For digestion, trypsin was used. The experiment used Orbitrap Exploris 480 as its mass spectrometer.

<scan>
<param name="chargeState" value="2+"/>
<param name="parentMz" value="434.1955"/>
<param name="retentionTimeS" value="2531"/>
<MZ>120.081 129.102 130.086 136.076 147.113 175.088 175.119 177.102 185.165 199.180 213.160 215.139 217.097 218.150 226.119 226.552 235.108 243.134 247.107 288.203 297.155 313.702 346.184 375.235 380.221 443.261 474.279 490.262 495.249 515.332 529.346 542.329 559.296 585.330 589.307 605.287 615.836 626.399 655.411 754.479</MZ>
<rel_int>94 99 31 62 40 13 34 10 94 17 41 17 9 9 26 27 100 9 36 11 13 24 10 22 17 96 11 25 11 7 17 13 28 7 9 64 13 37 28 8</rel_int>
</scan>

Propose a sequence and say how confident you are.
{"DFDDSLR": "secure, 99%"}

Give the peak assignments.
120.081 is immonium F, 175.119 is y1, 235.108 is a2, 288.203 is y2, 375.235 is y3, 490.262 is y4, 605.287 is y5

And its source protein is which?
L-glutamate gamma-semialdehyde dehydrogenase (Ferpe_1995, H9UEV0), residues 438 to 444.

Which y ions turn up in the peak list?
y1, y2, y3, y4 and y5.